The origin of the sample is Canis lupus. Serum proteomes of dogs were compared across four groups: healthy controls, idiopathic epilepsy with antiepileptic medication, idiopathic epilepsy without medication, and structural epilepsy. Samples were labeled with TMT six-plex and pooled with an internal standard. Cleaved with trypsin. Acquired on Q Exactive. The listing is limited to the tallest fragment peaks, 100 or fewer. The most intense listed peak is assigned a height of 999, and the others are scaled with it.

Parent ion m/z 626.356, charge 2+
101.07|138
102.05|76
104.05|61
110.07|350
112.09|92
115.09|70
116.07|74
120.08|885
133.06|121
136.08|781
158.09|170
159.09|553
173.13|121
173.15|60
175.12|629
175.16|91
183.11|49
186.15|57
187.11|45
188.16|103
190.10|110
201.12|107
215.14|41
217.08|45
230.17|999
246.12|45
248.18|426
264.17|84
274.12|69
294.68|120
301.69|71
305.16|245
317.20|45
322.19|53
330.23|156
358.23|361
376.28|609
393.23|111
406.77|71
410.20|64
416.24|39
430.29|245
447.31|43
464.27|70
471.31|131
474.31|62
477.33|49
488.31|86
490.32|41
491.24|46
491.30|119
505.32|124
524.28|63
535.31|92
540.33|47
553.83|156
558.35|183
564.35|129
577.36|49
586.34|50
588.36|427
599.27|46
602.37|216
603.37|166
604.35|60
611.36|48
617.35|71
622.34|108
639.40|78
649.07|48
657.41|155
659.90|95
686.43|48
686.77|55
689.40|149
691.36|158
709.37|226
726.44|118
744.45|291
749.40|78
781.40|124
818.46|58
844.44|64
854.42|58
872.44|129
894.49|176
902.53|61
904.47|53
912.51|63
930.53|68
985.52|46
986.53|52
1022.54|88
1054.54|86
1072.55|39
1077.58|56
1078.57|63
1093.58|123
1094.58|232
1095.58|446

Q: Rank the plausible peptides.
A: (tmt)-QISVSWFR
Assignment confidence: 0.99

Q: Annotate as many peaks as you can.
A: 175.12 (y1); 322.19 (y2); 781.40 (y6); 894.49 (y7); 358.23 (b1); 471.31 (b2); 558.35 (b3); 657.41 (b4); 744.45 (b5); 930.53 (b6); 158.09 (y1-NH3); 305.16 (y2-NH3); 491.24 (y3-NH3); 540.33 (b3-H2O); 639.40 (b4-H2O); 726.44 (b5-H2O); 912.51 (b6-H2O); 330.23 (a1); 902.53 (a6); 617.35 (prec-H2O^2); 101.07 (Q immonium); 112.09 (R-NH3 immonium); 120.08 (F immonium); 159.09 (W immonium); 230.17 (cleaved tag)

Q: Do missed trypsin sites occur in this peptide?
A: Count: 0.